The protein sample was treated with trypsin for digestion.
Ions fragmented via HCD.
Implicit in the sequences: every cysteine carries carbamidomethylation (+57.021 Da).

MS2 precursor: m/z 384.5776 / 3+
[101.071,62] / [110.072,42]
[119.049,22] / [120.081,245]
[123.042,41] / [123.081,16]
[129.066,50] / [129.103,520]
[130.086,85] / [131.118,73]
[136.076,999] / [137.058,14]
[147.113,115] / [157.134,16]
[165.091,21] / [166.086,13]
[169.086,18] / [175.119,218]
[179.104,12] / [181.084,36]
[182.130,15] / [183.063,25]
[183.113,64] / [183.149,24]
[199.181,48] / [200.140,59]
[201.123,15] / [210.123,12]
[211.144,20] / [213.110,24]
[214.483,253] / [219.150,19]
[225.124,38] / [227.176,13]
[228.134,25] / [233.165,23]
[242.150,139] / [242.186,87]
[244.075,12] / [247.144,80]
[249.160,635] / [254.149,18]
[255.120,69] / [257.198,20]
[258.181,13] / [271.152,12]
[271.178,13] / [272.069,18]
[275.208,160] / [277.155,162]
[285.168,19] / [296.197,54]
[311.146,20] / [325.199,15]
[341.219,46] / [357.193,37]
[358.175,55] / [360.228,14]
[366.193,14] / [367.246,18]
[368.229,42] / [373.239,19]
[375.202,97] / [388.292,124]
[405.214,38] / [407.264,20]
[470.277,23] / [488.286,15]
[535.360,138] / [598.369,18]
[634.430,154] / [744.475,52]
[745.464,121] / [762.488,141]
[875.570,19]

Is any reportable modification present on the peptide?
None.

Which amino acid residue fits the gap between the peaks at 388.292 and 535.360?
The two peaks differ by 147.068; this matches phenylalanine (F), residue mass 147.068.

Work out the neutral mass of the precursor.
Computed: 1150.711 Da. Method: (m/z − 1.00728) × 3.

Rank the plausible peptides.
LYIQVFLKK, probability 99%

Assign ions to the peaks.
147.11 y1 | 275.21 y2 | 388.29 y3 | 535.36 y4 | 634.43 y5 | 762.49 y6 | 875.57 y7 | 277.16 b2 | 129.10 y1-H2O | 130.09 y1-NH3 | 257.20 y2-H2O | 258.18 y2-NH3 | 745.46 y6-NH3 | 249.16 a2 | 200.14 internal QV-CO | 219.15 internal VF-CO | 228.13 internal QV | 242.15 internal IQ | 242.19 internal LK | 247.14 internal VF | 341.22 internal IQV | 360.23 internal VFL | 375.20 internal QVF | 405.21 internal YIQ | 488.29 internal IQVF | 101.07 imm(Q) | 120.08 imm(F) | 136.08 imm(Y)